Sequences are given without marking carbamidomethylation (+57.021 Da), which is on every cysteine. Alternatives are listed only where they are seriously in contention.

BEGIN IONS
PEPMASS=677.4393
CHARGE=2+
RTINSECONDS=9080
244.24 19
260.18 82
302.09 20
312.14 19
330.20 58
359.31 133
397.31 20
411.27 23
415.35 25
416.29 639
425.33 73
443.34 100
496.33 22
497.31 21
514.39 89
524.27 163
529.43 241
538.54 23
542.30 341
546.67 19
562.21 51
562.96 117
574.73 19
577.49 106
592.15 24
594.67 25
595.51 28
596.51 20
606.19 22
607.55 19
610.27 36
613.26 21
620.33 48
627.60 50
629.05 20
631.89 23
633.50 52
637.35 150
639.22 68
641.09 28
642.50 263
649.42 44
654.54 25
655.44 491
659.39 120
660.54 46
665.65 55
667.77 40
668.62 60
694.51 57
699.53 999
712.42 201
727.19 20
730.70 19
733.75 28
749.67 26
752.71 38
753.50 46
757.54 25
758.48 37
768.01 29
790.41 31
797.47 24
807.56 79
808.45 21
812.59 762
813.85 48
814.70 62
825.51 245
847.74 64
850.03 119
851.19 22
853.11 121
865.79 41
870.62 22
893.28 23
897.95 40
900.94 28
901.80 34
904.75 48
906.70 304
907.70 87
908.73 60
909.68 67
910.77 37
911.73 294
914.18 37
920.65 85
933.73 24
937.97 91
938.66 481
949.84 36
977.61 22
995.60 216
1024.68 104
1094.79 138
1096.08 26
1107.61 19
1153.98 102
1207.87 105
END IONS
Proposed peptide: SLELVIGILGVLK (0.99)
Modified residues: none; Calculated monoisotopic mass: 1352.8643 Da; Precursor error: -0.2 ppm; Protein: Surfactin synthase subunit 3 (srfAC, Q08787)
Peak annotations: 699.53 y7; 812.59 y8; 416.29 y4; 655.44 b6; 938.66 b9; 542.30 b5; 911.73 y9; 642.50 y6; 825.51 b8; 529.43 y5; 995.60 b10; 712.42 b7; 524.27 b5-H2O; 637.35 b6-H2O; 1094.79 b11; 359.31 y3; 577.49 y11++; 1207.87 b12; 1024.68 y10; 1153.98 y11; 443.34 b4; 514.39 a5; 920.65 b9-H2O; 260.18 y2; 807.56 b8-H2O; 425.33 b4-H2O; 330.20 b3; 694.51 b7-H2O; 415.35 a4; 977.61 b10-H2O; 808.45 b8-H2O iso1

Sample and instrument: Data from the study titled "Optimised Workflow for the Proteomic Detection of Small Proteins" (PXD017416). Sample from Bacillus subtilis subsp. subtilis str. 168. Experimental condition: strain: 168 trp+; material: cells; extract: trypsin digest; method: LTQ Orbitrap Elite, CID. Digestion protease: trypsin. These are CID spectra. Fragment masses are of low resolution, good to about 0.5 m/z.